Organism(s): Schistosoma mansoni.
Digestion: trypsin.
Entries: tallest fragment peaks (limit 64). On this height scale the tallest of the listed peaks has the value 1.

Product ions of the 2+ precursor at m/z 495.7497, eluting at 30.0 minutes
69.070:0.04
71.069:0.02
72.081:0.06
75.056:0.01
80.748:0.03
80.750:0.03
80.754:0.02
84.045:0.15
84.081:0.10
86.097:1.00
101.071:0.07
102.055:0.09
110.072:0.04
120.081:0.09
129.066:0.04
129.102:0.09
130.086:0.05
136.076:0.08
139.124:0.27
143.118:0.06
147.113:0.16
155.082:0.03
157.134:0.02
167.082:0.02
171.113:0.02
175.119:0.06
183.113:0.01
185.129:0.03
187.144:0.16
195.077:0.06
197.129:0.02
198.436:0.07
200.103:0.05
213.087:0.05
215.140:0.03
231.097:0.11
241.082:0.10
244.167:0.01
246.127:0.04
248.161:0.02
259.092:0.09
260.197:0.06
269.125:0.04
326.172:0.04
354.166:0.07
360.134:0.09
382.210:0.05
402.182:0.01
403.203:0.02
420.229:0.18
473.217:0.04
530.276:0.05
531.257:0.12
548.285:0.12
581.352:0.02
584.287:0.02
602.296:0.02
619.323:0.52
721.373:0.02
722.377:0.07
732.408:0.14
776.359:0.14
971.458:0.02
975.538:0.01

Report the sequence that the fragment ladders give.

The precursor m/z of 495.7497 at charge 2+ translates to a neutral mass of 989.485 Da.

y ladder, starting at 19.018 for water plus a proton, read from the C-terminus:
y1 147.113: +128.095 = K
y2 260.197: +113.084 = L/I
y3 420.229: +160.032 = C(+57.02)
y4 548.285: +128.056 = Q
y5 619.323: +71.038 = A
y6 732.408: +113.085 = L/I
Last y ion to whole peptide (MH+): 258.08 = maybe E + E

Partial sequence: [258.08 Da]LAQC(+57.02)LK. I and L are not distinguished.

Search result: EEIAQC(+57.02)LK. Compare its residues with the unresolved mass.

Gap 258.08 -> EE (258.085)
Whole peptide: calculated 989.485 Da, measured 989.485.

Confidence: 0.99
Fragment matches: {"84.045": "imm. E-H2O", "84.081": "imm. K-NH3", "86.097": "imm. L/I", "101.071": "imm. Q", "102.055": "a_1", "129.102": "y_1-H2O", "130.086": "y_1-NH3", "147.113": "y_1", "157.134": "int(IA-CO)", "185.129": "int(IA)", "200.103": "int(AQ)", "231.097": "a_2", "241.082": "b_2-H2O", "259.092": "b_2", "260.197": "y_2", "354.166": "b_3-H2O", "360.134": "int(AQC(+57.02))", "402.182": "int(QC(+57.02)L)", "403.203": "y_3-NH3", "420.229": "y_3", "473.217": "int(IAQC(+57.02))", "530.276": "y_4-H2O", "531.257": "y_4-NH3", "548.285": "y_4", "602.296": "y_5-NH3", "619.323": "y_5", "732.408": "y_6"}